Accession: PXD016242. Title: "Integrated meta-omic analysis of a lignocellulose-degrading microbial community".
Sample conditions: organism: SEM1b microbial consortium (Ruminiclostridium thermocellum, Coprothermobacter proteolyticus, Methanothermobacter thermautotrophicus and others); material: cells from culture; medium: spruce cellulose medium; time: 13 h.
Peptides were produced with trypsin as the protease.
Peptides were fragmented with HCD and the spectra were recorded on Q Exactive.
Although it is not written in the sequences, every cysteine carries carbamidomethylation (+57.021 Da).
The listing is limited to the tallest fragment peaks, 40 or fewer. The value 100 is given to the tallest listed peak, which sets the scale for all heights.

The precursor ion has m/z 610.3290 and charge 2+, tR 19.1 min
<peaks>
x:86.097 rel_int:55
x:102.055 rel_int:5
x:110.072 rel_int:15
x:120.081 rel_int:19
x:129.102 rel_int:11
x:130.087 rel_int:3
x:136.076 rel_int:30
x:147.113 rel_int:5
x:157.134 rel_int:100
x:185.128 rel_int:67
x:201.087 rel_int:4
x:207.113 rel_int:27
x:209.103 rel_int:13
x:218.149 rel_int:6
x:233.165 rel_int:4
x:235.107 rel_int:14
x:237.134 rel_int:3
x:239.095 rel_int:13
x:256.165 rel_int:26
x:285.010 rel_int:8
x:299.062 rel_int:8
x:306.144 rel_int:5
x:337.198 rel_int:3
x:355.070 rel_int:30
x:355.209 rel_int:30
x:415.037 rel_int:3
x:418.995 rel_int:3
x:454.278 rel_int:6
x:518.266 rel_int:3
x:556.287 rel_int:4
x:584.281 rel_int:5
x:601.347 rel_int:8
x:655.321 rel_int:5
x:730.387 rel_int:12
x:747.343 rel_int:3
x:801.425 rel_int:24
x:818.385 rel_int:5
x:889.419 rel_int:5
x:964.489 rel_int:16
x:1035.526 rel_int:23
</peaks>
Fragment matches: y1 at 147.113; y2 at 218.149; y3 at 355.209; y4 at 454.278; y5 at 601.347; y6 at 730.387; y7 at 801.425; y8 at 964.489; y9 at 1035.526; y9(2+) at 518.266; b2 at 185.128; b3 at 256.165; y1-H2O at 129.102; y1-NH3 at 130.087; y3-H2O at 337.198; a2 at 157.134; internal-AE at 201.087; internal-AY-CO at 207.113; internal-HA at 209.103; internal-AY at 235.107; internal-VH at 237.134; internal-AYA at 306.144; immonium L/I at 86.097; immonium E at 102.055; immonium H at 110.072; immonium F at 120.081; immonium Y at 136.076
Match: AIAYAEFVHAK
Est. probability: 99%
Mods: none
Theoretical neutral mass: 1218.6397 Da
Explained intensity: 85%
Cleavages seen: 9 of 10
Order taken from the database: A1-I2